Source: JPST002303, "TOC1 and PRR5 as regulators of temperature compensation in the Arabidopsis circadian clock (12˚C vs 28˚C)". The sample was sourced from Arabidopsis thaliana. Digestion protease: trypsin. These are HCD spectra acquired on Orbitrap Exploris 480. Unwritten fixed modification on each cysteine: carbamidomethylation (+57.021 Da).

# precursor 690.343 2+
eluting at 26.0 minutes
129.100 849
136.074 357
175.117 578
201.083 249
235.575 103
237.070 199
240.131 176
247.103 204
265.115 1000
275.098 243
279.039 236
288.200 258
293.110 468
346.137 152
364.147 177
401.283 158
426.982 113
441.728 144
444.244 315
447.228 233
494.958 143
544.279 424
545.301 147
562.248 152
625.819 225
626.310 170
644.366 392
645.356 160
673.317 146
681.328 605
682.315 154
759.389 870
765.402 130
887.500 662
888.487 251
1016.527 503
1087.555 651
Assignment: EYAEKDNELIR, near certain
Chemical formula: C59H94N16O22
Monoisotopic mass: 1378.6729 Da
Explained intensity: 69%
Bonds covered: 9 of 10
Residues the ladder does not order: N7-E8
Marked peaks: 136.07 Y immonium; 175.12 y1; 201.08 internal AE; 265.12 a2; 275.10 b2-H2O; 288.20 y2; 293.11 b2; 346.14 b3-H2O; 364.15 b3; 401.28 y3; 444.24 y7^2; 544.28 y9^2; 625.82 y10^2; 644.37 y5; 681.33 precursor-H2O^2; 759.39 y6; 887.50 y7; 1016.53 y8; 1087.56 y9